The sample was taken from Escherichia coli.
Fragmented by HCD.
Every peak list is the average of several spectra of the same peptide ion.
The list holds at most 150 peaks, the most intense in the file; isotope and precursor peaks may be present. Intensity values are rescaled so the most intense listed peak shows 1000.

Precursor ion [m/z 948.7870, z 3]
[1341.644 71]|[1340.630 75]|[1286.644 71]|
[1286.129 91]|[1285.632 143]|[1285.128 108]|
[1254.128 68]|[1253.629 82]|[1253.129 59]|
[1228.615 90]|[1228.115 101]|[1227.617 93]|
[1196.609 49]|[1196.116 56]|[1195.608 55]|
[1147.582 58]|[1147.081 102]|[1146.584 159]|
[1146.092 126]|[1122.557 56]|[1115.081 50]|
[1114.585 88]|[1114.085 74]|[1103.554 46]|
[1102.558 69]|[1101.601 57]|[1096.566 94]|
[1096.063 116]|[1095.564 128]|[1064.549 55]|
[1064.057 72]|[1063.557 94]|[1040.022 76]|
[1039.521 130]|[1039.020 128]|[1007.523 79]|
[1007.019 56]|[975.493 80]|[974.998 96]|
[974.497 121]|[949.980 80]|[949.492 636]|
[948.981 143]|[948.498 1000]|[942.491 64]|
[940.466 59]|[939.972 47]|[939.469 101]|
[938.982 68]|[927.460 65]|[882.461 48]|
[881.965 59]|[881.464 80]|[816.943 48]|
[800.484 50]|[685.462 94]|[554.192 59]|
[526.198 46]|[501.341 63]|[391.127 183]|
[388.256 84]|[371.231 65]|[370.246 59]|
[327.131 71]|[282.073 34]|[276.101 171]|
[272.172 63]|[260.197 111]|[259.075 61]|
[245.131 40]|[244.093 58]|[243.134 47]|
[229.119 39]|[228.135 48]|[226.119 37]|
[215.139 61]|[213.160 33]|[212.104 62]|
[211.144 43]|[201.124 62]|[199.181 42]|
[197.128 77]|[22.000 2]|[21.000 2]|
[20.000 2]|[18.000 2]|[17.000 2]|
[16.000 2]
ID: M[+15.9949]QDYTLEADEGRDMM[+15.9949]LLDALIQLK (favoured, 65%) / M[+15.9949]QDYTLEADEGRDM[+15.9949]MLLDALIQLK (outside chance, 35%)
Species: Escherichia coli
Labelled peaks for the leading candidate: 391.127 = b3, 276.101 = b2, 1146.584 = y20 2+ isotope, 1285.632 = y22 2+ isotope, 1039.521 = y18 2+ isotope, 1095.564 = y19 2+, 1039.020 = y18 2+, 1146.092 = y20 2+, 974.497 = y17 2+, 1096.063 = y19 2+ isotope, 260.197 = y2, 1285.128 = y22 2+, 1147.081 = y20 2+ 2nd isotope, 939.469 = y16 2+ isotope, 1228.115 = y21 2+ isotope, 974.998 = y17 2+ isotope, 1096.566 = y19 2+ 2nd isotope, 1063.557 = y19-CH4SO 2+, 685.462 = y6, 1227.617 = y21 2+, 1286.129 = y22 2+ 2nd isotope, 1228.615 = y21 2+ 2nd isotope, 1114.585 = y20-CH4SO 2+ isotope, 388.256 = y3, 1253.629 = y22-CH4SO 2+ isotope, 881.464 = y15 2+, 975.493 = y17 2+ 2nd isotope, 1007.523 = y18-CH4SO 2+ isotope, 197.128 = int(TL-H2O), 1040.022 = y18 2+ 2nd isotope, 1340.630 = b23-H2O 2+, 1114.085 = y20-CH4SO 2+, 1064.057 = y19-CH4SO 2+ isotope, 1286.644 = y22 2+ 3rd isotope, 327.131 = b3-CH4SO, 938.982 = y16 2+, 1254.128 = y22-CH4SO 2+ 2nd isotope, 371.231 = y3-NH3, 927.460 = p-CH4SO 3+, 942.491 = y17-CH4SO 2+, 501.341 = y4, 212.104 = b2-CH4SO, 201.124 = int(LD-CO), 215.139 = int(TL), 259.075 = b2-NH3, 1253.129 = y22-CH4SO 2+, 370.246 = y3-H2O, 940.466 = y16 2+ 3rd isotope, 554.192 = b4, 881.965 = y15 2+ isotope, 244.093 = int(QD), 1147.582 = y20 2+ 3rd isotope, 1007.019 = y18-CH4SO 2+, 1196.116 = y21-CH4SO 2+ isotope, 1195.608 = y21-CH4SO 2+, 1064.549 = y19-CH4SO 2+ 2nd isotope, 1115.081 = y20-CH4SO 2+ 2nd isotope, 800.484 = y7, 1196.609 = y21-CH4SO 2+ 2nd isotope, 816.943 = y14 2+, 882.461 = y15 2+ 2nd isotope, 243.134 = int(LE), 939.972 = y16 2+ 2nd isotope, 526.198 = a4, 229.119 = int(LD)